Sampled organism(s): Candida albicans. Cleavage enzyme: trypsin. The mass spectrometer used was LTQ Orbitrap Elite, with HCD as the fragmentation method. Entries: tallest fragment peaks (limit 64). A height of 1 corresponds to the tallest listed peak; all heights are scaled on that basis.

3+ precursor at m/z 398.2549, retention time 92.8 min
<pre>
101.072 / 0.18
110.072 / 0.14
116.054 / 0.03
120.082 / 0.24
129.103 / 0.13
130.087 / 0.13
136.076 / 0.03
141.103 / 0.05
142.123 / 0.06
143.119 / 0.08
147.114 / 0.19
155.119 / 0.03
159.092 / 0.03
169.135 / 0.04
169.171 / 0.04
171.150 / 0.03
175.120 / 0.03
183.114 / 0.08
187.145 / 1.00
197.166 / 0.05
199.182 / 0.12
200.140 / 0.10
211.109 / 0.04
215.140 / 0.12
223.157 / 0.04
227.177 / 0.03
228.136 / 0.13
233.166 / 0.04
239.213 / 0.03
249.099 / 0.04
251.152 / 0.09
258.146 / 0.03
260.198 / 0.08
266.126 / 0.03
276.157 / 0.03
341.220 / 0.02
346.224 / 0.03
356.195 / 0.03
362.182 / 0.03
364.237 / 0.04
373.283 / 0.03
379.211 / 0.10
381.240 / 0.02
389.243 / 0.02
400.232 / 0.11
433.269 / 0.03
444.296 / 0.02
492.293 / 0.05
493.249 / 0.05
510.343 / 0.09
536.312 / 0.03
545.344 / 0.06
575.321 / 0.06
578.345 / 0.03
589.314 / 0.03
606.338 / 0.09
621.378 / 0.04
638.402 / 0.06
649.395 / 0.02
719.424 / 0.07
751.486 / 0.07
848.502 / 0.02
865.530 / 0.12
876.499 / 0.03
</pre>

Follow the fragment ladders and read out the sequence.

Precursor neutral mass is 1191.743 Da (m/z 398.2549, charge state 3+).

y series | from C-terminus | start H2O + H+ (19.018):
y1 147.114: +128.096 = K
y2 260.198: +113.084 = L/I
y3 373.283: +113.085 = L/I
y4 510.343: +137.060 = H
y5 638.402: +128.059 = Q
y6 751.486: +113.084 = L/I
y7 865.530: +114.044 = N
Step from the final y ion to the whole peptide (MH+): 327.22 = an open gap

The steps fix <gap 327.22>NLQHLLK, where a mass stands for residues that they leave open. L stands for leucine or isoleucine, which have the same mass.

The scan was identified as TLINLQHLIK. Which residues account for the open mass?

Gap 327.22 -> TLI (327.216)
The peptide's calculated mass is 1191.734 Da.

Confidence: 0.99
Ion assignments: 101.07 [imm Q] | 110.07 [imm H] | 129.10 [y1-H2O] | 130.09 [y1-NH3] | 147.11 [y1] | 187.15 [y3(2+)] | 199.18 [internal-LI-CO] | 200.14 [internal-IN-CO] | 215.14 [b2] | 223.16 [internal-HL-CO] | 227.18 [internal-LI] | 228.14 [internal-IN] | 251.15 [internal-HL] | 260.20 [y2] | 266.13 [internal-QH] | 341.22 [internal-LIN] | 356.20 [internal-NLQ] | 364.24 [internal-HLI] | 373.28 [y3] | 379.21 [internal-LQH] | 433.27 [y7(2+)] | 492.29 [internal-LQHL] | 510.34 [y4] | 621.38 [y5-NH3] | 638.40 [y5] | 751.49 [y6] | 848.50 [y7-NH3] | 865.53 [y7]